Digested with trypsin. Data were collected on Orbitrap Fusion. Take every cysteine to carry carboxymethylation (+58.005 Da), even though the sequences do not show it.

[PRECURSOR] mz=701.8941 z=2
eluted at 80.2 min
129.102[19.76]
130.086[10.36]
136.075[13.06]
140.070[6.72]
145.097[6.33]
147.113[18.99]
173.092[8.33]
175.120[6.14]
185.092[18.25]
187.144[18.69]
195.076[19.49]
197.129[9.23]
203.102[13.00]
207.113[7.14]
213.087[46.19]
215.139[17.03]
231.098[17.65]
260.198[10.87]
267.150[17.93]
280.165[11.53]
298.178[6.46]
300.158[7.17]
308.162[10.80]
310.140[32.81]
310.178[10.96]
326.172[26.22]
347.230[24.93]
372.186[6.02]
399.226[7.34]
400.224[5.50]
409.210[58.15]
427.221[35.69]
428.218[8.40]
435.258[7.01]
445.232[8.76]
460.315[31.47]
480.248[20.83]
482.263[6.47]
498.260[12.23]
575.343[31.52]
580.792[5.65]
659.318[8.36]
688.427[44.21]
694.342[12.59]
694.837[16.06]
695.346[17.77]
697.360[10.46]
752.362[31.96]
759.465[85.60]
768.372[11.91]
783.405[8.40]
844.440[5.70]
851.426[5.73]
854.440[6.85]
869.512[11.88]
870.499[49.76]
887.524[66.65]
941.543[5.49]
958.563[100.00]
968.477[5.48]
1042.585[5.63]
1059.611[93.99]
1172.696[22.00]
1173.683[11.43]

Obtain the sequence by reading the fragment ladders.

A precursor at m/z 701.8941 with charge 2+ means a neutral mass of 1401.774 Da.

The y-ion series, read from the C-terminus, with a start of 19.018 (water plus a proton):
y1 147.113: +128.095 = K
y2 260.198: +113.085 = L/I
y3 347.230: +87.032 = S
y4 460.315: +113.085 = L/I
y5 575.343: +115.028 = D
y6 688.427: +113.084 = L/I
y7 759.465: +71.038 = A
y8 887.524: +128.059 = Q
y9 958.563: +71.039 = A
y10 1059.611: +101.048 = T
y11 1172.696: +113.085 = L/I
Last y ion to MH+: 230.08 = a mass that would fit E + T

b-ion ladder, read starting at the N-terminus, from a single proton (1.007):
b2 231.098: +230.091 = a mass that would fit E + T, or M + V
b4 445.232: +214.134 = a mass that would fit L/I + T

From these steps alone: [230.091]LTAQALDLSLK. L = Leu or Ile.

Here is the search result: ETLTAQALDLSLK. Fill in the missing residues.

230.091: ET, 230.090 by calculation
Peptide mass: 1401.772 Da (calculated).

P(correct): 99%
Identified fragments: 129.102 is y1-H2O; 130.086 is y1-NH3; 145.097 is int. TA-CO; 147.113 is y1; 173.092 is int. TA; 187.144 is int. TL-CO; 197.129 is int. TL-H2O; 203.102 is a2; 213.087 is b2-H2O; 215.139 is int. TL; 231.098 is b2; 260.198 is y2; 300.158 is int. ALD; 326.172 is b3-H2O; 347.230 is y3; 427.221 is b4-H2O; 428.218 is int. QALD; 435.258 is y8-H2O++; 445.232 is b4; 460.315 is y4; 498.260 is b5-H2O; 575.343 is y5; 688.427 is y6; 697.360 is b7-H2O; 759.465 is y7; 869.512 is y8-H2O; 870.499 is y8-NH3; 887.524 is y8; 941.543 is y9-NH3; 958.563 is y9; 1042.585 is y10-NH3; 1059.611 is y10; 1172.696 is y11